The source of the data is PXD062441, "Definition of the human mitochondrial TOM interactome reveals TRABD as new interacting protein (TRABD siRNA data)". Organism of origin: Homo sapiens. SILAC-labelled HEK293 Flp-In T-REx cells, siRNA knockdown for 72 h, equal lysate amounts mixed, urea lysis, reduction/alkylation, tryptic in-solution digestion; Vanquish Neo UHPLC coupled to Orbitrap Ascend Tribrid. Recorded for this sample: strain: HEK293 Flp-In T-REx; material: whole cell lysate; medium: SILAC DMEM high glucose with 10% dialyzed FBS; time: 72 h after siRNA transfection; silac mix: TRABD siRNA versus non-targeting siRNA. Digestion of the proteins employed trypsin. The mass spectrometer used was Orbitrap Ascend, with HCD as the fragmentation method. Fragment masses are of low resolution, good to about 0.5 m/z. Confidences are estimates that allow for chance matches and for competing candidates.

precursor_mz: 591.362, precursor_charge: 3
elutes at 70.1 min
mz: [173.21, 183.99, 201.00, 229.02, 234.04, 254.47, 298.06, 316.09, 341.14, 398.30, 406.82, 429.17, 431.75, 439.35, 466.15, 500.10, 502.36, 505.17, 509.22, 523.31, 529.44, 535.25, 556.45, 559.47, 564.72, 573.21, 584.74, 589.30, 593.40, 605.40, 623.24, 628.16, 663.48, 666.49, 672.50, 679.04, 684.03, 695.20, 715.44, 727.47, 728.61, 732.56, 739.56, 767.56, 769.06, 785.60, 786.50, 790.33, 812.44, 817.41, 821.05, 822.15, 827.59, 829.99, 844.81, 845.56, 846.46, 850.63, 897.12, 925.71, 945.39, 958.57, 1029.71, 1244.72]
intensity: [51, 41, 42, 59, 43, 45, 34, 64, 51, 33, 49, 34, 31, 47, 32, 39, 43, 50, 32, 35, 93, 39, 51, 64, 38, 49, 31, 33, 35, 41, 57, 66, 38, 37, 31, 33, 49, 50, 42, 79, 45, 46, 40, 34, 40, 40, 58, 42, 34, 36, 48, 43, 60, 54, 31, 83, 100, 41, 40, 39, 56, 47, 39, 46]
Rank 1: LSDLVNTAILIALNK[Label:13C(6)15N(2)]R[Label:13C(6)15N(4)]
Conf.: 99%
Alternatives: n/a
Elemental formula: C66[13C]12H140N16[15N]6O23; Organism: Homo sapiens; Stretches of unproven order: N6-T7, I11-R16
Fragment assignments: 845.56 is y7; 316.09 is b3; 786.50 is y14^2; 623.24 is y11^2; 829.99 is y15^2; 173.21 is a2; 958.57 is y8; 732.56 is y6; 1244.72 is y11; 201.00 is b2; 1029.71 is y9; 429.17 is b4; 672.50 is y12^2